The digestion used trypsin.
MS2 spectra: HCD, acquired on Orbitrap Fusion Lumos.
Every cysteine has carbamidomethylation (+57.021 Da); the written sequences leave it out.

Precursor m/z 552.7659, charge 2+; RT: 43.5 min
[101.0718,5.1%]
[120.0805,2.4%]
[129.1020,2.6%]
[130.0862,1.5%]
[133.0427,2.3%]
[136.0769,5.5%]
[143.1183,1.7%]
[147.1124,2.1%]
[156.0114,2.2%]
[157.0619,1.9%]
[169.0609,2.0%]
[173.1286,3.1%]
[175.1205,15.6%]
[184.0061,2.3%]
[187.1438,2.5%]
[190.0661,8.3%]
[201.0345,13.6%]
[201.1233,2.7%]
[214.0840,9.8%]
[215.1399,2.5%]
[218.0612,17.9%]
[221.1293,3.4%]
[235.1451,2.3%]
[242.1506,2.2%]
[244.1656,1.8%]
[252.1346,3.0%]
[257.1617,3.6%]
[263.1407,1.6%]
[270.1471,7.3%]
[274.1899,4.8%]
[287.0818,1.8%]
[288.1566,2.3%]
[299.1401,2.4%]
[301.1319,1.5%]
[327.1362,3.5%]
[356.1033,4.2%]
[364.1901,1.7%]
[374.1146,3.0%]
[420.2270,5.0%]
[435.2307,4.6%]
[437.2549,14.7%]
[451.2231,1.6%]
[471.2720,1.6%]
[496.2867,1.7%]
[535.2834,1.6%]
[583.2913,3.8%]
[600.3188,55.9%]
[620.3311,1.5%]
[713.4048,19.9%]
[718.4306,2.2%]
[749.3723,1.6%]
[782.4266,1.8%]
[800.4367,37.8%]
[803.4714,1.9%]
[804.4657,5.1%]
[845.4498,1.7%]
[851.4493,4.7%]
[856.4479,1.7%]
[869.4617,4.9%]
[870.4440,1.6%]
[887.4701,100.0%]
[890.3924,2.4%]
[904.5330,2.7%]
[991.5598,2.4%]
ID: GCSSIYYVR (0.99)
Modifications: only the fixed ones; Theoretical neutral mass: 1103.5070 Da; Error: +9.3 ppm; Stretches of unproven order: G1-C2
Marked peaks:
| m/z | ion |
|---|---|
| 175.1205 | y1 +R |
| 274.1899 | y2 +V |
| 437.2549 | y3 +Y |
| 600.3188 | y4 +Y |
| 713.4048 | y5 +I |
| 800.4367 | y6 +S |
| 887.4701 | y7 +S |
| 218.0612 | b2 +GC |
| 257.1617 | y2-NH3 |
| 420.2270 | y3-NH3 |
| 583.2913 | y4-NH3 |
| 782.4266 | y6-H2O |
| 869.4617 | y7-H2O |
| 870.4440 | y7-NH3 |
| 435.2307 | y7-H2O++ |
| 287.0818 | b3-H2O |
| 374.1146 | b4-H2O |
| 190.0661 | a2 |
| 173.1286 | internal-SI-CO |
| 201.1233 | internal-SI |
| 235.1451 | internal-YV-CO |
| 263.1407 | internal-YV |
| 270.1471 | internal-SSI-H2O |
| 288.1566 | internal-SSI |
| 299.1401 | internal-YY-CO |
| 327.1362 | internal-YY |
| 364.1901 | internal-SIY |
| 451.2231 | internal-SSIY |
| 133.0427 | imm(C(cam)) |
| 136.0769 | imm(Y) |